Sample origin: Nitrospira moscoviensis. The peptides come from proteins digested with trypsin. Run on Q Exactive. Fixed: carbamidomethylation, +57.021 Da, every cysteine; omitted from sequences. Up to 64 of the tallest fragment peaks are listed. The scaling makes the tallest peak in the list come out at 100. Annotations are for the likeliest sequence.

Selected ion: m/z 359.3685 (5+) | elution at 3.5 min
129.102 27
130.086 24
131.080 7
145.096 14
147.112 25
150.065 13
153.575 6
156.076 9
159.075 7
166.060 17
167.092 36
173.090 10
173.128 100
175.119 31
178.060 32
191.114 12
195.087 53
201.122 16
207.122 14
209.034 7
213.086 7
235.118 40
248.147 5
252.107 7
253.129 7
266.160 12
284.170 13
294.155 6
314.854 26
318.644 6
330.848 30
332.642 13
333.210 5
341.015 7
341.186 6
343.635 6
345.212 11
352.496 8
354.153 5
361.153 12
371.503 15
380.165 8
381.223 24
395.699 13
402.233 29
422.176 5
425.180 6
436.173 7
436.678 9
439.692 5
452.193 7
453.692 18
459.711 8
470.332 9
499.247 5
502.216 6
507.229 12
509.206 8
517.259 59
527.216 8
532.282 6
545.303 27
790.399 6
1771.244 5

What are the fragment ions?
y1	147.112
y2	284.170
y3	381.223
y3^2+	191.114
y7^2+	395.699
b2	195.087
b3	252.107
b6	527.216
b7^2+	332.642
b8^2+	361.153
b10^2+	453.692
b11^2+	502.216
y1-18	129.102
y1-17	130.086
y2-18	266.160
b5-18	422.176
b6-18	509.206
a2	167.092
int HGAN	380.165
int PHGTN	507.229

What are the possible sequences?
GHGTSSHGANPHGTNPHK
Probability correct: 0.99

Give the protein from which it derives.
Periplasmic heavy metal sensor (NITMOv2_3763, A0A0K2GH25), residues 177 to 194.